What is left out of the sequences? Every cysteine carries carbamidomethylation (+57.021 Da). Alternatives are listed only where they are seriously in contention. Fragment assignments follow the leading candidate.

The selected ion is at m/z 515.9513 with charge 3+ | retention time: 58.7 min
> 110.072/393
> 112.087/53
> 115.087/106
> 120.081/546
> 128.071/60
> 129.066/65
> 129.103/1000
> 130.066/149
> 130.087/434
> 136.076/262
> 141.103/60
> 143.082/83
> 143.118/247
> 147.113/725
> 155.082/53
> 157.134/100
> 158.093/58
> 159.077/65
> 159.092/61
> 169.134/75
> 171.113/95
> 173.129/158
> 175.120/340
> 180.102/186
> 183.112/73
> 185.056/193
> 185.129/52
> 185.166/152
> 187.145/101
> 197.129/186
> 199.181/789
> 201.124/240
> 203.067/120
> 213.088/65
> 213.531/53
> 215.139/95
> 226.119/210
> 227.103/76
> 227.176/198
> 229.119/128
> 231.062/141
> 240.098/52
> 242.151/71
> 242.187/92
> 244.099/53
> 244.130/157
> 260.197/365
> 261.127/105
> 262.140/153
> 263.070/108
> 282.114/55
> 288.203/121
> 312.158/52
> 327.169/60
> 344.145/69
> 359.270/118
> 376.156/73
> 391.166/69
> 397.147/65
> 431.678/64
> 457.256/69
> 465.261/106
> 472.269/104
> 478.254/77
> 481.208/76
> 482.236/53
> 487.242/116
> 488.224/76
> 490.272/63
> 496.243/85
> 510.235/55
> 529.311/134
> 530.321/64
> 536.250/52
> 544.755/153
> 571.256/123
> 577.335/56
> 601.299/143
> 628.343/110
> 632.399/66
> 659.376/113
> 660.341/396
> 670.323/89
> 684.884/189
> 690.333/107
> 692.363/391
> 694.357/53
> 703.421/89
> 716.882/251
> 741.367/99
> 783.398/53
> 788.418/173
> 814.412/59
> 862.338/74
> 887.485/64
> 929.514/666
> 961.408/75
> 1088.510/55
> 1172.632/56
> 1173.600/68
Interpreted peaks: 129.103 y1-H2O+; 199.181 a2+; 147.113 y1+; 929.514 y8+; 130.087 y1-NH3+; 660.341 y11++; 260.197 y2+; 716.882 y12++; 227.176 b2+; 684.884 y12-CH4SO++; 544.755 b9++; 529.311 y9++; 571.256 internal-PEMNV; 359.270 y3+; 628.343 y11-CH4SO++; 465.261 y8++; 242.187 y2-H2O+; 703.421 y6+; 670.323 internal-PEMNVV; 478.254 y12+++; 376.156 internal-LM[+15.9949]D; 391.166 internal-M[+15.9949]DK; 1172.632 y10+; 1088.510 b9+; 536.250 b9-NH3++
Candidates, best first:
1. ILM[+15.9949]DKPEMNVVLK | confident, 99%
Precursor error: +0.9 ppm
Intensity explained: 43%
Bonds covered: 10 of 12
Protein: Puromycin-sensitive aminopeptidase (NPEPPS, P55786)
Protein's organism: Homo sapiens

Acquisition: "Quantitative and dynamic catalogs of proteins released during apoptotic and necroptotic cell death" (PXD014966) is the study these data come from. Species: Homo sapiens. The study maps proteins released by human myeloid cells undergoing TNF-induced apoptosis or necroptosis using label-free proteomics in time-course experiments. These runs are total proteomes of cells treated with vehicle, a caspase inhibitor, or TNF plus a SMAC mimetic for 1 to 7 hours. Conditions of this sample: time: 3 h; method: label-free. Enzyme: trypsin. The technique used to fragment the peptides was HCD.